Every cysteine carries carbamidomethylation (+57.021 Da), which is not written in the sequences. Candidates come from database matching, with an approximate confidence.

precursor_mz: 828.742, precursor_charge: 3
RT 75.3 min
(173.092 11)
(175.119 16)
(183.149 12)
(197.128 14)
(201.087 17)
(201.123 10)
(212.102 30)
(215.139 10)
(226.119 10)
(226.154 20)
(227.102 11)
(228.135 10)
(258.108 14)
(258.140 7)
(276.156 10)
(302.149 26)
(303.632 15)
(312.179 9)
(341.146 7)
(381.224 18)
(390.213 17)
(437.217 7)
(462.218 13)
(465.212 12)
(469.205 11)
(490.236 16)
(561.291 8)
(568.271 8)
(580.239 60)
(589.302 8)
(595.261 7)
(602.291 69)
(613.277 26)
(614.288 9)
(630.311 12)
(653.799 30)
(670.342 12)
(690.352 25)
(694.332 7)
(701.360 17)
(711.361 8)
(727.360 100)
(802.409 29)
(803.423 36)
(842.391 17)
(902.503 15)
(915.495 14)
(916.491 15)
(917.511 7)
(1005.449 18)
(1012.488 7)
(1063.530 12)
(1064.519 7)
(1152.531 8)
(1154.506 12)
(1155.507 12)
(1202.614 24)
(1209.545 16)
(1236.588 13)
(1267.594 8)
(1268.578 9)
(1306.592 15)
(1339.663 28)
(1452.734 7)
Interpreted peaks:
175.119 y1 +R
490.236 y5
589.302 y6 +V
690.352 y7 +T
803.423 y8 +I
902.503 y9 +V
1202.614 y12 +GQD
1339.663 y13 +H
670.342 y13²⁺
1452.734 y14 +L
1063.530 y21²⁺
212.102 b3-H2O
341.146 b4-H2O
469.205 b6-H2O
568.271 b7-H2O
228.135 internal GAV
258.108 internal AEG
Shortlist:
* GTAEGAVDAM(ox)LLHGQDVITVSNGGR (0.90)
Modified residues: oxidation on M10; Matched intensity: 26%; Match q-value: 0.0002; Organism: Homo sapiens; Precursor neutral mass: 2483.204 Da

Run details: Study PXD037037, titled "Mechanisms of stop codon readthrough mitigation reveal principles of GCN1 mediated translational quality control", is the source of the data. Organisms in this study: Caenorhabditis elegans and Homo sapiens. The digesting enzyme was trypsin. Instrument and fragmentation method: Q Exactive HF, HCD.